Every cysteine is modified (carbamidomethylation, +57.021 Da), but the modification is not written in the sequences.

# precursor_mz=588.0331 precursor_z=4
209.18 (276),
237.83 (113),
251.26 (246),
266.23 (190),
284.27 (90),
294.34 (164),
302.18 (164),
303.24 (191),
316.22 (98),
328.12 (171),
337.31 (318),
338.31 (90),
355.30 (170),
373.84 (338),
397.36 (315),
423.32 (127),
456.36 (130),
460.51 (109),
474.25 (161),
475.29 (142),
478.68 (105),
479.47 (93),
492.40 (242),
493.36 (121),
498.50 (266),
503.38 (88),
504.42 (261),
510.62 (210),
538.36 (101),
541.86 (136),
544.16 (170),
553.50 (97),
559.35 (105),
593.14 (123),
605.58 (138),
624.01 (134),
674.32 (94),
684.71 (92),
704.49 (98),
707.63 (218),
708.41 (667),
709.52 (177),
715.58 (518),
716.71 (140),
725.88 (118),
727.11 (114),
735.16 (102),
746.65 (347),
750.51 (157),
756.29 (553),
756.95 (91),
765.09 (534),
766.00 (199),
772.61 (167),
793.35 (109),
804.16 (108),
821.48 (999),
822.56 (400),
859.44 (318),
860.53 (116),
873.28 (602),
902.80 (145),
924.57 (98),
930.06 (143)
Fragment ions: b8 or y15^2+ = 821.48, b7 = 708.41, b17^2+ = 873.28, y14^2+ = 765.09, b14^2+ = 715.58, y3-H2O = 337.31, y4 = 492.40, y2-H2O = 266.23, b7 13C = 709.52, y3 = 355.30, y5 = 605.58, y2 = 284.27
Possible peptides:
  AVGHLDDLPGTLSDLSDLHAHK with a calcium ion in place of two protons (+37.947 Da) (unlocalised): very likely, 90%

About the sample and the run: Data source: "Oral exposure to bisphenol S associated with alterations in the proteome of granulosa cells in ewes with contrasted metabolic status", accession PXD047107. The sample was sourced from Ovis aries. Experimental condition: strain: Ile-de-France; material: granulosa cells from preovulatory follicles; fraction: gel band 4. Digested with trypsin. Instrument | LTQ Orbitrap Velos. Fragment masses are of low resolution, good to about 0.5 m/z.